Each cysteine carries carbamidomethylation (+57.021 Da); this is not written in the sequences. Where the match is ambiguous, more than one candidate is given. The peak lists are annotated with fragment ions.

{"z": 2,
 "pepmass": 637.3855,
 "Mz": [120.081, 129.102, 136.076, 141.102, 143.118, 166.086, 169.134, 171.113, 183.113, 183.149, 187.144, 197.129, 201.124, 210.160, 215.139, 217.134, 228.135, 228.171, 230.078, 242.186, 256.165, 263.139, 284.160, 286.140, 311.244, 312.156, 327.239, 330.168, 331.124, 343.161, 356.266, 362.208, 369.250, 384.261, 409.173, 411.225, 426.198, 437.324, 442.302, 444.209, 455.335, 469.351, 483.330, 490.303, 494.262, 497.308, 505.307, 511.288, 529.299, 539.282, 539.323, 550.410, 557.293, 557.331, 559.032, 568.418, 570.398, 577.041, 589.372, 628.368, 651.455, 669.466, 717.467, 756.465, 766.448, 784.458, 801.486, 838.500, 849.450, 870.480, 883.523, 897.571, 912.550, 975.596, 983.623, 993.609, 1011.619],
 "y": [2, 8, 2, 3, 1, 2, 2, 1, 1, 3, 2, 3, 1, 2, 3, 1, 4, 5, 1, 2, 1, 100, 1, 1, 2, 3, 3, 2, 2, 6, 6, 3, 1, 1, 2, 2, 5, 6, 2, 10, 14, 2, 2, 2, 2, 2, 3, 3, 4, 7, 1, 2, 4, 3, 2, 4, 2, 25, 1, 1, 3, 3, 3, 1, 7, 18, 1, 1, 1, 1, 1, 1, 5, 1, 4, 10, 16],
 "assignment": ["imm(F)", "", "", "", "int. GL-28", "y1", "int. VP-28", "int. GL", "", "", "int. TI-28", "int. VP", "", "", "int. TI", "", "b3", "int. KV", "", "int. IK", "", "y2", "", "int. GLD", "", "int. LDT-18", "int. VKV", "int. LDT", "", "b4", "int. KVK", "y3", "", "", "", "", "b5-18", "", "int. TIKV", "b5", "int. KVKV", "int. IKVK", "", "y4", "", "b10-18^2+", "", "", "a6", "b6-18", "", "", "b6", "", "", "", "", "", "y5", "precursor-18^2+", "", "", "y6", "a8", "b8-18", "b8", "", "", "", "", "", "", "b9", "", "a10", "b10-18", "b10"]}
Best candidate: GGLDTIKVKVPF, fairly confident
PTMs: none; Chemical formula: C60H100N14O16; Explained intensity: 72%; Bond coverage: 9 of 11; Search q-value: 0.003; Protein: Electron transfer flavoprotein subunit beta (etfb-1, Q9TXI4); Taxon: Caenorhabditis elegans; Observed mass: 1272.756 Da

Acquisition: The sample was obtained from Caenorhabditis elegans. Experimental condition: strain: syp-4::ha(ie29); gfp::cosa-1(meIs8); genotype: HA-tagged SYP-4, GFP-tagged COSA-1; material: meiotic nuclei from germline; time: young adult (48 hours after L1); medium: peptone-enriched nematode growth medium with E. coli OP50; treatment: bait: anti-HA antibody (SYP-4::HA); extract: anti-HA immunoprecipitation, in-gel digestion. The peptides result from digestion with chymotrypsin.